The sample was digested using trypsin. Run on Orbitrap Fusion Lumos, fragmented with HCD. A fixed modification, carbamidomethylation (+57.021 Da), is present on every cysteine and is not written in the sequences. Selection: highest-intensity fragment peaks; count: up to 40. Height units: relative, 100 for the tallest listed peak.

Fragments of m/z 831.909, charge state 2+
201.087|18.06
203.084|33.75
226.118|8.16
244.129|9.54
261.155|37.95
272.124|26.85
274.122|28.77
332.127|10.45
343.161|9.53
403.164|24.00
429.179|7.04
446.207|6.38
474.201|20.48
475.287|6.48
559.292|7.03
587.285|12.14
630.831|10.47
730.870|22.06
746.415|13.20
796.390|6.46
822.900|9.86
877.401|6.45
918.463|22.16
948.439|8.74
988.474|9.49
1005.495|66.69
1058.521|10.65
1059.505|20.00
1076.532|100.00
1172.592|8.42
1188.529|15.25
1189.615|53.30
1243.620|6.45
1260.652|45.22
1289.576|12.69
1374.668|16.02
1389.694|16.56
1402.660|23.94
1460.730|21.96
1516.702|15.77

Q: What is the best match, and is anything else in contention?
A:
  AMAEALASGDRDTINK (0.99)

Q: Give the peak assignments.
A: 1076.532 [y10], 1005.495 [y9], 1189.615 [y11], 1260.652 [y12], 261.155 [y2], 203.084 [b2], 274.122 [b3], 272.124 [internal AEA], 403.164 [b4], 1402.660 [b14], 918.463 [y8], 730.870 [y14 2+], 1460.730 [y14], 474.201 [b5], 1059.505 [y10-NH3], 201.087 [internal AE], 1389.694 [y13], 1374.668 [a14], 1516.702 [b15], 1188.529 [b12], 746.415 [y6], 1289.576 [b13], 587.285 [b6], 1058.521 [y10-H2O], 630.831 [y12 2+], 332.127 [internal MAE], 822.900 [prec-H2O 2+], 244.129 [y2-NH3], 988.474 [y9-NH3], 1172.592 [y11-NH3], 559.292 [a6], 475.287 [y4], 796.390 [y15 2+], 1243.620 [y12-NH3], 446.207 [a5]